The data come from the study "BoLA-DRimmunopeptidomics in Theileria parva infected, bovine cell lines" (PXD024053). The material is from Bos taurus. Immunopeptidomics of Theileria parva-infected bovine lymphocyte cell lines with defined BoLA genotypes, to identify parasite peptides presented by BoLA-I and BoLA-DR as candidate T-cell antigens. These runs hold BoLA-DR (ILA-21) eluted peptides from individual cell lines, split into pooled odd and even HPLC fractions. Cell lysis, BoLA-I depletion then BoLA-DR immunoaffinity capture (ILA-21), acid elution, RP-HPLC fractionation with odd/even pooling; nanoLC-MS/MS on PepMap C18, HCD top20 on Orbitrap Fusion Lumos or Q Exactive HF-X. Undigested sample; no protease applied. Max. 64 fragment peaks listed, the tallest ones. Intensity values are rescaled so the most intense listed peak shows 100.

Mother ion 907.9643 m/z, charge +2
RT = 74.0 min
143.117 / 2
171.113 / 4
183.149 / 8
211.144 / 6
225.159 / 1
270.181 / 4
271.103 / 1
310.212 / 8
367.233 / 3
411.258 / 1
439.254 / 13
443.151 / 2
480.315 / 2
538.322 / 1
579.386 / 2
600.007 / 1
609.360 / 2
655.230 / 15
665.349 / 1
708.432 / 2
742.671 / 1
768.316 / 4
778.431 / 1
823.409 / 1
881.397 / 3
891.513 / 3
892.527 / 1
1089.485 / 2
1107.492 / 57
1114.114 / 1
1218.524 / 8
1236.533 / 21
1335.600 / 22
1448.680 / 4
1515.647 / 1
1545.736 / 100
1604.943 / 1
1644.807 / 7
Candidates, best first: {"GIVPIVEPEILPDGDHD": "confident"}
PTMs: none | Calculated mass: 1813.9098 Da | Precursor mass error: +2.3 ppm | Bond coverage: 11 of 16 | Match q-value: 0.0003 | Neutral mass: 1813.914 Da
Peak annotations: 1545.736 y(14), 1107.492 y(10), 1335.600 y(12), 1236.533 y(11), 655.230 y(6), 439.254 int. PIVE, 310.212 int. IVP, 1218.524 y(11)-H2O, 183.149 int. PI-CO, 1644.807 y(15), 211.144 int. PI, 768.316 y(7), 1448.680 y(13), 270.181 b(3), 171.113 b(2), 367.233 b(4), 881.397 y(8), 143.117 a(2), 708.432 b(7), 443.151 y(4), 579.386 b(6), 480.315 b(5), 1089.485 y(10)-H2O, 665.349 int. PIVEPE, 271.103 y(2)